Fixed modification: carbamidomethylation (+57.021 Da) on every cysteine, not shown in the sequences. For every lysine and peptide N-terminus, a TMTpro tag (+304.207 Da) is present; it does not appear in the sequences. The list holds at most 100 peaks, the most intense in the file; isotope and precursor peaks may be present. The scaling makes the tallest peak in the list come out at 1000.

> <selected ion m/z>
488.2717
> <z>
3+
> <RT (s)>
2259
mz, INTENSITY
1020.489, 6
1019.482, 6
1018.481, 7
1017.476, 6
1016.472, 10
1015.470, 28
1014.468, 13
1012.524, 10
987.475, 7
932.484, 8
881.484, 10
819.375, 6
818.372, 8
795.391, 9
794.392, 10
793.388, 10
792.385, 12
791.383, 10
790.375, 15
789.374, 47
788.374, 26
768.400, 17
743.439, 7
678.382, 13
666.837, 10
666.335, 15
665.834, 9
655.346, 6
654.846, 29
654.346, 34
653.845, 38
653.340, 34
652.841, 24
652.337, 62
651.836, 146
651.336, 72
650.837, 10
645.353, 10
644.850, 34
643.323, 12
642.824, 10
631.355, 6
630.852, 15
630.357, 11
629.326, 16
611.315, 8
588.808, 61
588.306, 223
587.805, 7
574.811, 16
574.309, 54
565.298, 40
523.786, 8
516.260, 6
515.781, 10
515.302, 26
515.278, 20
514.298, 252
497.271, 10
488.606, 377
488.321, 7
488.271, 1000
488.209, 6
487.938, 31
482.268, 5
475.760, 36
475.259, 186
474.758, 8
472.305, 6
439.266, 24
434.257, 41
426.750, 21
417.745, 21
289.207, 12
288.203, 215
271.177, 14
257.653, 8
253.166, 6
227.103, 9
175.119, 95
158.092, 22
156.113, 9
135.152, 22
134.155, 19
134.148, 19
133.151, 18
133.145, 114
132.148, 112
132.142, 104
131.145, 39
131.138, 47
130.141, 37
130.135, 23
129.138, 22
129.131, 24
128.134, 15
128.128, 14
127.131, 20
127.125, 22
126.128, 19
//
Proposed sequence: EMLRDPELR (confidence 0.99)
Precursor mass error: -0.1 ppm; Intensity explained: 78%; Bond coverage: 8 of 8; Protein: Serine/threonine-protein kinase MRCK beta (Cdc42bpb, Q7TT50); Taxon: Mus musculus
Fragment annotation: y1 +R 175.119 | y2 +L 288.203 | y4 +PE 514.298 | y4++ 257.653 | y5 +D 629.326 | y8++ +MLR 515.278 | b1 +E 434.257 | b2 +M 565.298 | b3 +L 678.382 | b4++ +R 417.745 | b5++ +D 475.259 | b6++ +P 523.786 | b7++ +E 588.306 | b8++ +L 644.850 | y1-NH3 158.092 | y2-NH3 271.177 | y4-NH3 497.271 | y5-H2O 611.315 | y6-NH3 768.400 | y7-NH3 881.484 | y8-NH3 1012.524 | b5-NH3 932.484 | precursor-H2O+++ 482.268 | precursor+++ 488.271 | internal PE 227.103 | internal MLRD 516.260 | reporter ion 126.128 | reporter ion 127.125 | reporter ion 127.131 | reporter ion 128.128 | reporter ion 128.134 | reporter ion 129.131 | reporter ion 129.138 | reporter ion 130.135 | reporter ion 130.141 | reporter ion 131.138 | reporter ion 131.145 | reporter ion 132.142 | reporter ion 132.148 | reporter ion 133.145 | reporter ion 133.151 | reporter ion 134.148 | reporter ion 134.155 | reporter ion 135.152 | y2 M+1 289.207 | b5++ M+1 475.760 | precursor+++ M+1 488.606 | y4 M+1 515.302 | y8++ M+1 515.781 | b7++ M+1 588.808 | b8++ M+1 645.353

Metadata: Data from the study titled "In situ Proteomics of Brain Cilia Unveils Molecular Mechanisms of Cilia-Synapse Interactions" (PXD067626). Sample origin: Mus musculus. Digestion was done with trypsin. The experiment used HCD for fragmentation.